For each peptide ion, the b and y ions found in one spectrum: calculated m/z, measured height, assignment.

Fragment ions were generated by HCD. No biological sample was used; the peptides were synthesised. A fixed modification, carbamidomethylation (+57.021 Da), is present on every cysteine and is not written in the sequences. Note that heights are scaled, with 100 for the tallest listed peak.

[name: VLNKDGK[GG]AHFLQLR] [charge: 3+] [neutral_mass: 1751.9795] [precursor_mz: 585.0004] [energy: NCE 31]
770.921/100 y12++
713.899/46 y11++
649.852/44 y10++
592.338/28 y9++
676.414/27 y5
213.160/19 b2
827.463/16 y13++
813.473/14 y6
175.119/13 y1
529.346/12 y4
884.510/9 y7
539.294/7 b9++
570.325/6 b5
669.370/5 b11++
288.203/4 y2
407.240/4 y6++
416.262/4 y3
612.828/4 b10++
$$$$

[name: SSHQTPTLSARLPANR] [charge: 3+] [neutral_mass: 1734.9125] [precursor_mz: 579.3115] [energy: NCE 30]
712.902/100 y13++
648.873/95 y12++
598.349/67 y11++
312.130/19 b3
440.189/16 b4
541.237/9 b5
175.119/8 y1
781.432/7 y14++
457.252/6 y4
570.336/5 y5
442.757/1 y8++
$$$$

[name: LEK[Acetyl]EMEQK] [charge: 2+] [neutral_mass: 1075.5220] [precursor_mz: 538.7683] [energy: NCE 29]
834.403/100 y6
664.297/42 y5
963.445/38 y7
243.134/34 b2
417.705/26 y6++
535.254/24 y4
413.239/17 b3
275.171/16 y2
147.113/12 y1
404.214/10 y3
482.226/10 y7++
542.282/8 b4
673.323/4 b5
802.365/3 b6
930.424/1 b7
$$$$